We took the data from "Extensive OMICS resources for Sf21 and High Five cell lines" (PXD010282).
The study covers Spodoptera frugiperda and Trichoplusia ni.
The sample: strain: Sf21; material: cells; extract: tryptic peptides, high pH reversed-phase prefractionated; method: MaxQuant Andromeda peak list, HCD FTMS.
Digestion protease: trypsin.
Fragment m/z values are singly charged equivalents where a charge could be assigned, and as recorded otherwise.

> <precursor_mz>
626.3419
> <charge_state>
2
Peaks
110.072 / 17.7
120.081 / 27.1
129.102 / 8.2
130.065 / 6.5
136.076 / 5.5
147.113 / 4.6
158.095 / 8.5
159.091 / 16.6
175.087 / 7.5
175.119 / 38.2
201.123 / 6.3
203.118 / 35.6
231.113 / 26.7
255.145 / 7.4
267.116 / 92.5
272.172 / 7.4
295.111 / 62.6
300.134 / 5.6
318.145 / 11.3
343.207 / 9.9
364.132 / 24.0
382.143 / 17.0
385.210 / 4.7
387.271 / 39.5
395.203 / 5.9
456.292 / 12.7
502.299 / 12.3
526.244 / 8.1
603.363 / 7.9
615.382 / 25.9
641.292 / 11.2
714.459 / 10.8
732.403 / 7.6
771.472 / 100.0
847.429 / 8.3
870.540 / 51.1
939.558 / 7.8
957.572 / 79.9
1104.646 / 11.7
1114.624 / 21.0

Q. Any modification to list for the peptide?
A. Yes; oxidation on M1.

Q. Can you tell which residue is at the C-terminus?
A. Arginine (R).

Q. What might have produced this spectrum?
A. M(ox)FSVGVIDLVR, probability 99%

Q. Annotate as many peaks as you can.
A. imm. F = 120.081 | y1 = 175.119 | b2-CH4SO = 231.113 | a2 = 267.116 | b2 = 295.111 | b3-CH4SO = 318.145 | b3-H2O = 364.132 | b3 = 382.143 | int(GVID) = 385.210 | y3 = 387.271 | y4 = 502.299 | y5 = 615.382 | y7 = 771.472 | y8 = 870.540 | y9-H2O = 939.558 | y9 = 957.572 | y10 = 1104.646

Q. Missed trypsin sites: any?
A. The peptide contains none.

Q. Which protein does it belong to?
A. 4-hydroxybutyrate coenzyme A transferase (LOC118270393, A0A9R0EYQ1, Spodoptera frugiperda), residues 280 to 290 (shared; other genes: 1).